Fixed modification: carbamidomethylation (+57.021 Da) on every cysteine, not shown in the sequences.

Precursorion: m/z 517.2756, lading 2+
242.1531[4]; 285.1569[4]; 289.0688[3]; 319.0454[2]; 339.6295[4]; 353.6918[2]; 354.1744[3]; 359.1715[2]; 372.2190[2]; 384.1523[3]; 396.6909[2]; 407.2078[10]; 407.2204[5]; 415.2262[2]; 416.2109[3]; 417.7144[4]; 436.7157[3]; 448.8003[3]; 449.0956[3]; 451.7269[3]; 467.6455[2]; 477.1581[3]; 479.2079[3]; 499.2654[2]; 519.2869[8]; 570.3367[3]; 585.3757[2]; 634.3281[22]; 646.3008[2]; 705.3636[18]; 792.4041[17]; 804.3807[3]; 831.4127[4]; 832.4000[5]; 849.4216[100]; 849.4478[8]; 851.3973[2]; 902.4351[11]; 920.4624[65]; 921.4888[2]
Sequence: IAGSANIMTR, high, 99%
Mods: none
Theoretical neutral mass: 1032.5386 Da
Mass error: -1.9 ppm
Bonds covered: 6 of 9
Peptide ends: one end was not made by the enzyme
Stretches of unproven order: N6-I7, M8-R10
Peak identities: 849.42 [y8], 920.46 [y9], 634.33 [y5], 705.36 [y6], 792.40 [y7], 902.44 [y9-H2O], 407.21 [y3], 832.40 [y8-NH3], 831.41 [y8-H2O], 242.15 [b3], 416.21 [y8-H2O++], 451.73 [y9-H2O++]

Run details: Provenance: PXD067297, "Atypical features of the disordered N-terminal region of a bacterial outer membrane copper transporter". Sampled organism(s): Caulobacter vibrioides NA1000. Sample details: strain: NA1000; medium: PYE. The protease here was trypsin. The data come from timsTOF Pro.